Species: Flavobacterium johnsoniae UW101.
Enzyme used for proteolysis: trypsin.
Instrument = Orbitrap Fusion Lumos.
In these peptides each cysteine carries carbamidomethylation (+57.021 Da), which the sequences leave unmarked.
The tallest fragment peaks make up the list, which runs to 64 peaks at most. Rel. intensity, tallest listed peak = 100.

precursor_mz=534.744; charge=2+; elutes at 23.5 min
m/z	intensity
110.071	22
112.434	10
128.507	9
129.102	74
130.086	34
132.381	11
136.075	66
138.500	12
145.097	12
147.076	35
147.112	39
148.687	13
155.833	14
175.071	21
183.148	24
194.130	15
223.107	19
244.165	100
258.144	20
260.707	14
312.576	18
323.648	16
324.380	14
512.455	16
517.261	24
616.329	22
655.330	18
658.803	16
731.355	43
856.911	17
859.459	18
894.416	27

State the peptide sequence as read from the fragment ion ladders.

Since the precursor at m/z 534.744 has charge 2+, its neutral mass is 1067.473 Da.

y ions, from the C-terminus, starting at water plus a proton (19.018):
y1 147.112: +128.094 = K
y2 244.165: +97.053 = P
y? 517.261: +273.096 = tentatively C(+57.02) + L/I, or S + W, order unknown
y? 616.329: +99.068 = V
y? 731.355: +115.026 = D
y? 894.416: +163.061 = Y
End of the y ladder to MH+: 174.06 = possibly S + S

From these steps alone: <gap 174.06>YDV<gap 273.096>PK.

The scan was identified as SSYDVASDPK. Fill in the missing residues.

- SS: calculated 174.064, observed 174.06
- ASD: calculated 273.096, observed 273.096
Its calculated mass is 1067.477 Da, and the precursor gives 1067.473.

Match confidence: firm, 99%
Peaks accounted for: y1-H2O+ 129.10 | y1-NH3+ 130.09 | immonium Y 136.08 | a2+ 147.08 | y1+ 147.11 | b2+ 175.07 | y2+ 244.17 | int(VAS) 258.14 | y5+ 517.26 | y6+ 616.33 | y7+ 731.36 | y8+ 894.42